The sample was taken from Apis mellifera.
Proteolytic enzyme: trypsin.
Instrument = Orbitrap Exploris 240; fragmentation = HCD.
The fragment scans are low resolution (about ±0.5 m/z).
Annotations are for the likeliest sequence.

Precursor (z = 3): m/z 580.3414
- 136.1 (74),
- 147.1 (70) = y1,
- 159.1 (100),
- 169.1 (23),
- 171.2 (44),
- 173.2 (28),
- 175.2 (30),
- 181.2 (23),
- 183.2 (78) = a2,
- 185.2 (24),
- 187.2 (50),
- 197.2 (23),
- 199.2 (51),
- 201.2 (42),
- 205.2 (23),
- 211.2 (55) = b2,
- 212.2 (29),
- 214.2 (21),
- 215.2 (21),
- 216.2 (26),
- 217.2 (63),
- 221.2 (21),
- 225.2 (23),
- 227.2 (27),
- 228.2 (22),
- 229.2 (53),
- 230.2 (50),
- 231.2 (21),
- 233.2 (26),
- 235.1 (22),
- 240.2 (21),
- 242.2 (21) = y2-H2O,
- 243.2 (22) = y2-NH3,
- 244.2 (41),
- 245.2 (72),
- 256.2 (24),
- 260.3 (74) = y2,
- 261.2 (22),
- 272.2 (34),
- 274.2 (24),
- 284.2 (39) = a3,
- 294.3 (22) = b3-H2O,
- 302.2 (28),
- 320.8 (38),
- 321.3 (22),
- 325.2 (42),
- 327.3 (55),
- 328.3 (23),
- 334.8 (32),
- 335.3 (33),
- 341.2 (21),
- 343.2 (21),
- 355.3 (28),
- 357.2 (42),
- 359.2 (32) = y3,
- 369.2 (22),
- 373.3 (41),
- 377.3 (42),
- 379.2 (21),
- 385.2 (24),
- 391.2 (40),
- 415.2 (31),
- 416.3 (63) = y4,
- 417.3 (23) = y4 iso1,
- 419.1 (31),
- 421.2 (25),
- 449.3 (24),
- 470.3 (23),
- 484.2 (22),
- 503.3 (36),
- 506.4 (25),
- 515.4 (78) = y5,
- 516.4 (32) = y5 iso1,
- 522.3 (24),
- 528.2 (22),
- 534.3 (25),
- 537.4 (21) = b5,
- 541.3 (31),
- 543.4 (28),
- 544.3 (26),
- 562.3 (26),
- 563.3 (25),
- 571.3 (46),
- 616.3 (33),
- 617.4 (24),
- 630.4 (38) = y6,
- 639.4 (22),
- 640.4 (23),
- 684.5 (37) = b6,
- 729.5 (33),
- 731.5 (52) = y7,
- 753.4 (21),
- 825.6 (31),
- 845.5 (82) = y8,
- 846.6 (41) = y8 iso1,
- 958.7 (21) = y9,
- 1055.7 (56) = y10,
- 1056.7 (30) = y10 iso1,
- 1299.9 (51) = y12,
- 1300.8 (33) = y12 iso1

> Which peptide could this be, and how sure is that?
IPTKPFPLNTDVGVLK, probability 0.99

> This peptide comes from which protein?
Coatomer subunit delta (552346, A0A7M7TFV7), residues 351 to 366.